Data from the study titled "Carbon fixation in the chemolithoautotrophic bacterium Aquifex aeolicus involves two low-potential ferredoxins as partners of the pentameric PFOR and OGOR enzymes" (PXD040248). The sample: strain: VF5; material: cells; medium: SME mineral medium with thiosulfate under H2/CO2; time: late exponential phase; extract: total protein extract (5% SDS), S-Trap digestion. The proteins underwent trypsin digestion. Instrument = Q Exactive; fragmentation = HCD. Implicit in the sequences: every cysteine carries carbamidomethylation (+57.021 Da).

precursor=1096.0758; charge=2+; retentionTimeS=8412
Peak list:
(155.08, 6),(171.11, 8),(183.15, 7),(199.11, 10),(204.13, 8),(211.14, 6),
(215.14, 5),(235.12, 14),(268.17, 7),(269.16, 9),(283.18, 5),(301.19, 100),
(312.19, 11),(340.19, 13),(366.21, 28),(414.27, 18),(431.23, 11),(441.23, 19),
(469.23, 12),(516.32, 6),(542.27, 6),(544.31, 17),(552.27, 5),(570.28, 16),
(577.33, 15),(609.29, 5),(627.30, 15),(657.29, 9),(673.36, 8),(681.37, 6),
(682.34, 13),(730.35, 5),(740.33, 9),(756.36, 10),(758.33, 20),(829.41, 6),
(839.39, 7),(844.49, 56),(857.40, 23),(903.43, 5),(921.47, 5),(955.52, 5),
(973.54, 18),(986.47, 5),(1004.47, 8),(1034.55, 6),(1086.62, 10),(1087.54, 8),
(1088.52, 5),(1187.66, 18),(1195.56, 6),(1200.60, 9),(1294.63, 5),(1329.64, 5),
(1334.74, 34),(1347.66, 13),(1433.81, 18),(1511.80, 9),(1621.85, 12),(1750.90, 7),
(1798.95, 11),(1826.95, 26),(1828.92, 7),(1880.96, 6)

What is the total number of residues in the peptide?
20 residues.

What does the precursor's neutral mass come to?
2190.137 Da = 2 × (m/z − 1.00728).

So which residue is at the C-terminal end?
K = lysine.

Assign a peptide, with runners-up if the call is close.
TPIEEGMVFTIEPGIYLPGK
Confidence: secure

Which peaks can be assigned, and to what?
301.19 y3, 844.49 y8, 1334.74 y12, 857.40 b8, 758.33 b7, 441.23 b4, 1187.66 y11, 973.54 y9, 1433.81 y13, 414.27 y4, 544.31 internal PGIYL, 570.28 b5, 627.30 b6, 577.33 y5, 340.19 internal PIE, 1621.85 y15, 469.23 internal PIEE, 312.19 b3, 431.23 internal PGIY, 199.11 b2, 1086.62 y10, 1200.60 b11-18, 740.33 b7-18, 657.29 internal PIEEGM, 1004.47 b9, 171.11 a2, 204.13 y2, 268.17 internal PGI, 183.15 internal PI-28, 839.39 b8-18, 1750.90 y16, 211.14 internal PI, 155.08 internal PG, 829.41 a8, 283.18 y3-18, 609.29 b6-18, 986.47 b9-18, 1329.64 b12-18, 552.27 b5-18, 955.52 y9-18, 730.35 a7, 215.14 internal TI

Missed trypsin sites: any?
There are none.

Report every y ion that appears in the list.
y2, y3, y4, y5, y8, y9, y10, y11, y12, y13, y15 and y16.